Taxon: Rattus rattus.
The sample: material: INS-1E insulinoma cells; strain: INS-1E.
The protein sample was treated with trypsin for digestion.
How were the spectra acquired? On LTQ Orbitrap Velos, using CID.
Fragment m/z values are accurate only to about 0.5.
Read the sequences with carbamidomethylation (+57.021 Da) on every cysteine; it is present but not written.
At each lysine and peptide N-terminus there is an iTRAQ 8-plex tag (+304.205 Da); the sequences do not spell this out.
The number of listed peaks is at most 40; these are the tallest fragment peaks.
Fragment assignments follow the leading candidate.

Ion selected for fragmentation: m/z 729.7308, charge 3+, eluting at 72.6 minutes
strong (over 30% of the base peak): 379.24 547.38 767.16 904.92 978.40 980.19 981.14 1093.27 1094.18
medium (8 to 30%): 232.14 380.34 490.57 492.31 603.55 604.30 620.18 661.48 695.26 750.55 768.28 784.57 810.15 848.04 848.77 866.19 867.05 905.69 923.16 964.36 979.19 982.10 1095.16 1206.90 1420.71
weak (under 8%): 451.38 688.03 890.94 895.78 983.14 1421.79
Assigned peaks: 232.14: y2, 379.24: y3, 492.31: y4, 620.18: y5, 767.16: y6, 866.19: y7, 981.14: y8, 1094.18: y9, 695.26: b4, 810.15: b5, 923.16: b6, 980.19: b7, 1093.27: b8, 547.38: b8++, 603.55: b9++, 661.48: b10++, 1420.71: b11, 784.57: b12++, 848.77: b13++, 904.92: b14++, 978.40: b15++, 964.36: y8-NH3, 895.78: b14-H2O++, 380.34: y3 isotope, 768.28: y6 isotope, 867.05: y7 isotope, 982.10: y8 isotope, 1095.16: y9 isotope, 1421.79: b11 isotope
Top hit: GSFVDLGILDVM(+15.99)QIFGR
Certainty: confident
Lower-ranked matches: none
Modifications: oxidation on M12
Elemental formula: C92[13C]7H159N24[15N]O28S
Calculated mass: 2186.1712 Da
Share of listed intensity explained: 87%
Protein: Activating signal cointegrator 1 complex subunit 3 (Ascc3, F1LPQ2)
Residues: 837-853